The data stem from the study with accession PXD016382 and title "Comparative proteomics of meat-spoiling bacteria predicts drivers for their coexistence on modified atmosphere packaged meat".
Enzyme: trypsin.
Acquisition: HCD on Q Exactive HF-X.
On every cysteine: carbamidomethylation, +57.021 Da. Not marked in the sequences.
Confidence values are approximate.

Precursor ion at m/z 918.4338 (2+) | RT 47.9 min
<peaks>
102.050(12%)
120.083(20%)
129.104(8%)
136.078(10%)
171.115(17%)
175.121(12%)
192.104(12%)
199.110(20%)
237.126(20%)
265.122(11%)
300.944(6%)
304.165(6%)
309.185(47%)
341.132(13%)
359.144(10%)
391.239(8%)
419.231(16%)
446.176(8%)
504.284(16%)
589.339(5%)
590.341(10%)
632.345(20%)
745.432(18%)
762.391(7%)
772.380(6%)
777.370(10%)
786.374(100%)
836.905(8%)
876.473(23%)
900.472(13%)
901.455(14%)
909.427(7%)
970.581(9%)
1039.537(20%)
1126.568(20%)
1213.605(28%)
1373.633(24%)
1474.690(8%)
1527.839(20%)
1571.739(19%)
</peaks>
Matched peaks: y1 +R at 175.12 | y2 +E at 304.17 | y4 +SI at 504.28 | y5 +Q at 632.35 | y6 +I at 745.43 | y7 +M at 876.47 | y8 +Y at 1039.54 | y9 +S at 1126.57 | y10 +S at 1213.61 | y11 +C at 1373.63 | y12 +T at 1474.69 | y13 +P at 1571.74 | y13++ at 786.37 | y14++ +T at 836.91 | b2 +YT at 265.12 | y13-H2O++ at 777.37 | a2 at 237.13 | prec-H2O++ at 909.43 | TP-CO internal at 171.12 | TP internal at 199.11 | PTC-H2O internal at 341.13 | PTC internal at 359.14 | PTCS internal at 446.18 | immonium Y at 136.08
Match: YTPTCSSYMIQSIER, 99%
PTMs: only the fixed ones | Chemical formula: C78H122N20O27S2 | Precursor error: +16.4 ppm | Matched intensity: 68% | Cleavages seen: 13 of 14 | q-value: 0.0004 | Residues whose order the peaks leave open: S12-I13